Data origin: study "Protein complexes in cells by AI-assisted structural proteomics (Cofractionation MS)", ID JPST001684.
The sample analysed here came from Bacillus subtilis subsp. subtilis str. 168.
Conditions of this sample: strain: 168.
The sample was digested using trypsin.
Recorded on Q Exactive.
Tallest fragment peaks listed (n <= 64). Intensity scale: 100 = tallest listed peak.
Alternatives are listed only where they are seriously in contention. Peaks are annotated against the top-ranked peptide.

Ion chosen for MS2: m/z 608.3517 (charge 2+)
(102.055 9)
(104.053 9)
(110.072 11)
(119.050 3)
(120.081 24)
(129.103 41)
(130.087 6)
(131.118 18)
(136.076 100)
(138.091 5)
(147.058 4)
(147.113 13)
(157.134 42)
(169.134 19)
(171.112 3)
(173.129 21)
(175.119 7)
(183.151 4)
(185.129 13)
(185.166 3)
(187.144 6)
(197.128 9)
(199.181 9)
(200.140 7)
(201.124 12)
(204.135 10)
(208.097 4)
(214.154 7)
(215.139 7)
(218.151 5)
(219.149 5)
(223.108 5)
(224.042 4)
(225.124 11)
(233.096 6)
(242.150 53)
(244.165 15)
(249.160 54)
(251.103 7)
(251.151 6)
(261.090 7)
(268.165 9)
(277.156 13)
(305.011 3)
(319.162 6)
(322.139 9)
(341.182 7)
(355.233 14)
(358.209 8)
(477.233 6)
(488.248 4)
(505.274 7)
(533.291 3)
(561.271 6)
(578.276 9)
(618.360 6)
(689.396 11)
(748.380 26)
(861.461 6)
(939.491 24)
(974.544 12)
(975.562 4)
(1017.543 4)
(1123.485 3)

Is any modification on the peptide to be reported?
Yes, list deamidation on N10.

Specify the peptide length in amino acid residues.
The peptide has 12 residues.

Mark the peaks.
147.113 y1 +K | 204.135 y2 +G | 319.162 y3 +N[Deamidated] | 477.233 y5 +GT | 578.276 y6 +T | 748.380 y8 +GI | 861.461 y9 +I | 974.544 y10 +L | 242.150 b2 +LQ | 355.233 b3 +L | 129.103 y1-H2O | 130.087 y1-NH3 | 225.124 b2-NH3 | 214.154 a2

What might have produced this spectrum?
1. LQLIGITGTN[Deamidated]GK [98%]

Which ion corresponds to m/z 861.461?
Ion y9 is the peak at m/z 861.461: the last 9 residues (IGITGTNGK), charge 1+.

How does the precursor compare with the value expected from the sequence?
Calculation gives m/z 608.3508, hence an error of +1.5 ppm.